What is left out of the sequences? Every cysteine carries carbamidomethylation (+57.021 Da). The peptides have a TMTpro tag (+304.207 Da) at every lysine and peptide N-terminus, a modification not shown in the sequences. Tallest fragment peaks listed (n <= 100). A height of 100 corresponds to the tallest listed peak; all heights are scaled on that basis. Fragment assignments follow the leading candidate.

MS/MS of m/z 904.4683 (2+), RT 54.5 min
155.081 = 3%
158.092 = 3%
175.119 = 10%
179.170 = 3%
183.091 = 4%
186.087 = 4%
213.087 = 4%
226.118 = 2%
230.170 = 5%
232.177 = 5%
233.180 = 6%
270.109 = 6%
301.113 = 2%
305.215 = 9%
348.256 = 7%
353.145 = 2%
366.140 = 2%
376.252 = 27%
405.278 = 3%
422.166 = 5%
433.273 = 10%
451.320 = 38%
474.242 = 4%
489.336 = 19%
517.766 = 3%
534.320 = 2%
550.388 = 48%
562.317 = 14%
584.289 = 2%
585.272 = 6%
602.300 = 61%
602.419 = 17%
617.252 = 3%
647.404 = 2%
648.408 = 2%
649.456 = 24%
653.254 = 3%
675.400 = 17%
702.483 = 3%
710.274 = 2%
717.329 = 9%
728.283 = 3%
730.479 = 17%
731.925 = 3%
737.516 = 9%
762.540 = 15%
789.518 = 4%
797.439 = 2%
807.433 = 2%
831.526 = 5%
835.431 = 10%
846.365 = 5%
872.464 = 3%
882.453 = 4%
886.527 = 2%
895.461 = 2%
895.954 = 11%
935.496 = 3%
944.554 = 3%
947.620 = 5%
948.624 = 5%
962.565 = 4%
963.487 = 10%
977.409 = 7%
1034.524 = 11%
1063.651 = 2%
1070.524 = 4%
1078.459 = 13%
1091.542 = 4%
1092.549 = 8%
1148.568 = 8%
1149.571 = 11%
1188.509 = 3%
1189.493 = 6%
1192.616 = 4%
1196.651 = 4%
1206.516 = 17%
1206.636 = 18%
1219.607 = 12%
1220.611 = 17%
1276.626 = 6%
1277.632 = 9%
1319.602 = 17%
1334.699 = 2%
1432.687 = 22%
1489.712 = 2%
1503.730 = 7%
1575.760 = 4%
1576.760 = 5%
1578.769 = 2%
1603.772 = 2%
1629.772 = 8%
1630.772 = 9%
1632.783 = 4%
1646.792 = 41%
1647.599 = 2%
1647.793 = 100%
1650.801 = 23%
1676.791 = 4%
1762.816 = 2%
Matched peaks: 158.092 -> y1-17; 175.119 -> y1; 301.113 -> internal DQG; 305.215 -> tag ion; 348.256 -> a1; 376.252 -> b1; 474.242 -> y4; 489.336 -> b2; 585.272 -> y5-17; 602.300 -> y5; 602.419 -> b3; 702.483 -> a4; 717.329 -> y6; 730.479 -> b4; 831.526 -> b5; 846.365 -> y7; 895.461 -> prec-18^2; 895.954 -> prec-17^2; 944.554 -> b6-18; 962.565 -> b6; 977.409 -> y8; 1078.459 -> y9; 1188.509 -> y10-18; 1189.493 -> y10-17; 1206.516 -> y10; 1206.636 -> b8; 1319.602 -> y11; 1334.699 -> b9; 1432.687 -> y12
Proposed sequence: ALLQTMEDQGNQR
Conf.: high, 99%
Modified residues: only the fixed ones; Chemical formula: C68[13C]7H127N21[15N]2O26S; Monoisotopic mass: 1806.9219 Da; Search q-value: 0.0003; Taxon: Mus musculus

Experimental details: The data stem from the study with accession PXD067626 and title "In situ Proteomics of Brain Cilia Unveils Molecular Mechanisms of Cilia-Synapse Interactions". Sample origin: Mus musculus. Sample conditions: extract: streptavidin-enriched biotinylated proteins; fraction: fraction 5. Proteins were cut into peptides with trypsin. Fragmentation mode: HCD.